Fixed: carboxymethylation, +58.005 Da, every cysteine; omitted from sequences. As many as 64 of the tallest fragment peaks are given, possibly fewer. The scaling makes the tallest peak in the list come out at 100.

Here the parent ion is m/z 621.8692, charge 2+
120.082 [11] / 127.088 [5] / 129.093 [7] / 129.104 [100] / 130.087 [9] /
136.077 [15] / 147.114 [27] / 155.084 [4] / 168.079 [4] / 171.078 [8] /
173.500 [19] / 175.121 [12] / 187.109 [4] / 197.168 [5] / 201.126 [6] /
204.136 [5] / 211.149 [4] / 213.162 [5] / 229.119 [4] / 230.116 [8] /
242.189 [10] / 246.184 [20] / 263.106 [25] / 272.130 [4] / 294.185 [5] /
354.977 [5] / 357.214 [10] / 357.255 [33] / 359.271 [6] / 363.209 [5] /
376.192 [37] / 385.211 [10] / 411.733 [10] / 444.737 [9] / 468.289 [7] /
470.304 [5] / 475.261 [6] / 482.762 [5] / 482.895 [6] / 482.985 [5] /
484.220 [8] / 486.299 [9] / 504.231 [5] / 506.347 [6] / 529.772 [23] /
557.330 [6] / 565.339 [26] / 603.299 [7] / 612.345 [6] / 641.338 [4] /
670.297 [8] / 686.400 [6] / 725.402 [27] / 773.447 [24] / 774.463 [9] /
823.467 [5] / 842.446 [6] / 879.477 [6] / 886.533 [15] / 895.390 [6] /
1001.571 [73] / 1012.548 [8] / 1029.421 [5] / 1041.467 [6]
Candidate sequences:
* IKDLSTVEPLK: almost certain
Modified residues: none | Elemental formula: C56H99N13O18 | Calculated monoisotopic mass: 1241.7231 Da | Share of listed intensity explained: 45% | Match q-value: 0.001 | Observed mass: 1241.724 Da | Order taken from the database: T6-V7, P9-L10
Ions assigned:
| m/z | ion |
|---|---|
| 129.104 | y1-H2O |
| 130.087 | y1-NH3 |
| 147.114 | y1 |
| 242.189 | b2 |
| 357.214 | b3 |
| 357.255 | y3 |
| 468.289 | y4-H2O |
| 470.304 | b4 |
| 486.299 | y4 |
| 557.330 | b5 |
| 565.339 | y10²⁺ |
| 773.447 | y7 |
| 886.533 | y8 |
| 1001.571 | y9 |

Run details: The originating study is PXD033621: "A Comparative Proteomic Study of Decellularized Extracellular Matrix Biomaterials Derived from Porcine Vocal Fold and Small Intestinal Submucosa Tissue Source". The biological source of the sample is Sus scrofa. Sample details: material: small intestinal submucosa; treatment: decellularized (commercial). Peptides were generated by digestion with trypsin. Spectra from Orbitrap Fusion.